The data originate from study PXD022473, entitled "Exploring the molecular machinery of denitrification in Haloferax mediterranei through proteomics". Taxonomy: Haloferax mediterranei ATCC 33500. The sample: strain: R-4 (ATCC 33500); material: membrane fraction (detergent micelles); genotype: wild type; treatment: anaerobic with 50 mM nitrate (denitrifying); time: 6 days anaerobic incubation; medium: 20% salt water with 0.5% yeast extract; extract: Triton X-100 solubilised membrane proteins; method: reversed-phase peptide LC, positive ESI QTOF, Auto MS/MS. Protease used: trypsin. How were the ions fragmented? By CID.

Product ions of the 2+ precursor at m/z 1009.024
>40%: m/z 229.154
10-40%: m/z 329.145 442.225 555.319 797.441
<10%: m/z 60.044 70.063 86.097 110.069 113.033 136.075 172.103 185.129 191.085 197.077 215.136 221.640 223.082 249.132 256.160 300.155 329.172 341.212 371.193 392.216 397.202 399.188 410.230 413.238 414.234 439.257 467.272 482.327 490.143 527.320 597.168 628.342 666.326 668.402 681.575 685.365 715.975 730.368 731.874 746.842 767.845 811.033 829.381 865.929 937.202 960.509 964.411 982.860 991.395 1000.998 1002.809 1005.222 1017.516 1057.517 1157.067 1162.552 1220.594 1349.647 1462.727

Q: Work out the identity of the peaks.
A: 229.154 [y2 +PL], 392.216 [y3 +Y], 628.342 [y5 +HV], 685.365 [y6 +G], 1057.517 [y10], 1220.594 [y11 +Y], 1349.647 [y12 +E], 1462.727 [y13 +L], 731.874 [y13^2], 185.129 [b2 +AL], 300.155 [b3 +D], 371.193 [b4 +A], 442.225 [b5 +A], 555.319 [b6 +L], 668.402 [b7 +L], 797.441 [b8 +E], 960.509 [b9 +Y], 1017.516 [b10 +G], 666.326 [y12-18^2], 414.234 [a5], 527.320 [a6], 60.044 [imm S], 70.063 [imm P], 86.097 [imm L/I], 110.069 [imm H], 136.075 [imm Y]

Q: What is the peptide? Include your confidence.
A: ALDAALLEYGDSLGHVYPL
Estimated probability: 0.99

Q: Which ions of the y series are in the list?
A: y2, y3, y5, y6, y10, y11, y12 and y13.

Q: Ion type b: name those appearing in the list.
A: b2, b3, b4, b5, b6, b7, b8, b9 and b10.

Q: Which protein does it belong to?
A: A-type ATP synthase subunit C (atpC, I3R1C9), residues 288 to 306.

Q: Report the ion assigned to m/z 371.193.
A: The peak at m/z 371.193 is assigned to b4, which represents the first 4 residues (ALDA), charge 1+.